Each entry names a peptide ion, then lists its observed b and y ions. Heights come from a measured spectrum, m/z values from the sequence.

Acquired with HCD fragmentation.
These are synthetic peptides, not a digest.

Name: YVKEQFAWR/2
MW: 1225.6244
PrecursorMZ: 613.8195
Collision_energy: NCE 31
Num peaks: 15
175.119 8 y1
263.139 12 b2
361.198 6 y2
391.234 2 b3
432.235 9 y3
482.754 100 y7++
520.277 8 b4
532.288 19 y8++
579.304 15 y4
648.335 2 b5
707.362 31 y5
836.405 64 y6
866.441 2 b7
964.500 65 y7
1063.568 2 y8

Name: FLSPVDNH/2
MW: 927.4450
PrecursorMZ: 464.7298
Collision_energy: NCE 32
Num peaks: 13
156.077 33 y1
242.611 2 y4++
261.160 68 b2
270.120 42 y2
291.138 59 y5++
334.654 13 y6++
348.192 13 b3
385.147 53 y3
391.196 2 y7++
484.215 33 y4
581.268 72 y5
668.300 100 y6
781.384 8 y7

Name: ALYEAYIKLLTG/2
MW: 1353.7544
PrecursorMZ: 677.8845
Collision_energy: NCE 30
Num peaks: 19
177.087 100 y2
185.128 76 b2
290.171 8 y3
348.192 52 b3
476.761 6 b8++
477.234 48 b4
531.350 63 y5
548.271 23 b5
585.824 5 y10++
644.434 36 y6
711.335 31 b6
807.497 39 y7
824.419 18 b7
878.535 50 y8
952.514 5 b8
1007.577 21 y9
1065.598 42 b9
1170.641 15 y10
1178.682 13 b10

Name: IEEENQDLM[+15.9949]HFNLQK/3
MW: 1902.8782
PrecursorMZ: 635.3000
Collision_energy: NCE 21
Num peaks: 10
243.134 59 b2
372.177 6 b3
501.219 2 b4
523.776 4 y8++
581.290 6 y9++
645.319 4 y10++
702.340 12 y11++
766.862 16 y12++
831.383 100 y13++
895.904 33 y14++

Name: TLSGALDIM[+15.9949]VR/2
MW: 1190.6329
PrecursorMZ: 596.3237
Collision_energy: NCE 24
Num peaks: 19
175.119 2 y1
215.139 47 b2
274.187 2 y2
302.171 9 b3
359.193 1 b4
381.713 2 y6++
417.231 2 y7++
421.223 6 y3
430.230 8 b5
489.258 22 y9++
534.307 10 y4
543.314 3 b6
545.800 4 y10++
649.334 31 y5
658.341 2 b7
762.418 32 y6
833.455 8 y7
890.476 23 y8
977.508 100 y9